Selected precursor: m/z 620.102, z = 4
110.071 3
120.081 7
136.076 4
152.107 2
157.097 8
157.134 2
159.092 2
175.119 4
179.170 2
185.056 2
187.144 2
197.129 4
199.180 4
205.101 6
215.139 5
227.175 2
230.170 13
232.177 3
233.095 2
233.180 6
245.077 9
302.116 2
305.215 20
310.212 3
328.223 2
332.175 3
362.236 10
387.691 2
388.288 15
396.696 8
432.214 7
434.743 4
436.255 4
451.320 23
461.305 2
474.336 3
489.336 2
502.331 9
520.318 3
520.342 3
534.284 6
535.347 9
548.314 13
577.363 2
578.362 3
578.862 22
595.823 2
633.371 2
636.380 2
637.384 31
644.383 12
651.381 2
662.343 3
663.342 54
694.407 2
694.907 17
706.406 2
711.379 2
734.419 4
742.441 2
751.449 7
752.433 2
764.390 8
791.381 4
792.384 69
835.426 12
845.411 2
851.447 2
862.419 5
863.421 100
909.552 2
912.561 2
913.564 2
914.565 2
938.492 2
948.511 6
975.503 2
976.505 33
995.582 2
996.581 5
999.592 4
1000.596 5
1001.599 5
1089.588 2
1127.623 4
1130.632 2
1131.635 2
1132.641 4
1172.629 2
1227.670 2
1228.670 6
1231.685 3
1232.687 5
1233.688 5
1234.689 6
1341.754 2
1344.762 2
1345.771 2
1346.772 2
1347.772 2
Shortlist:
* [TMTpro]-GWDEALLTMSK[TMTpro]GEK[TMTpro] (99%)
Modified residues: a TMTpro tag on the N-terminus, a TMTpro tag on K11 and a TMTpro tag on K14; Theoretical neutral mass: 2476.3817 Da; Explained intensity: 70%; Bond coverage: 12 of 13; From protein: Peptidyl-prolyl cis-trans isomerase FKBP3 (FKBP3, Q00688); Residues: 174-187; Precursor neutral mass: 2476.379 Da; Order not fixed by the main ion series: G12-E13
Fragment annotation: 451.320 y1, 637.384 y3, 535.347 y4²⁺, 578.862 y5²⁺, 644.383 y6²⁺, 694.907 y7²⁺, 751.449 y8²⁺, 362.236 b1, 548.314 b2, 663.342 b3, 792.384 b4, 863.421 b5, 976.505 b6, 1089.588 b7, 742.441 y8-H2O²⁺, 845.411 b5-H2O, 1172.629 b8-H2O, 520.318 a2, 764.390 a4, 835.426 a5, 948.511 a6, 187.144 LT-CO internal, 197.129 LT-H2O internal, 199.180 LL-CO internal, 205.101 TM-CO internal, 215.139 LT internal, 227.175 LL internal, 233.095 TM internal, 245.077 DE internal, 302.116 WD internal, 310.212 LLT-H2O internal, 328.223 LLT internal, 502.331 SK[TMTpro]-H2O internal, 520.342 SK[TMTpro] internal, 577.363 SK[TMTpro]G internal, 633.371 MSK[TMTpro]-H2O internal, 651.381 MSK[TMTpro] internal, 706.406 SK[TMTpro]GE internal, 752.433 TMSK[TMTpro] internal, 159.092 immonium W, 305.215 cleaved tag

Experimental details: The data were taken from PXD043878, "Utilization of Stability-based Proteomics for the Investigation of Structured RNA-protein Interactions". The sample comes from Homo sapiens. Sample conditions: strain: LNCaP; material: nuclear lysate. Digestion enzyme: trypsin. Instrument = Orbitrap Exploris 480; fragmentation = HCD.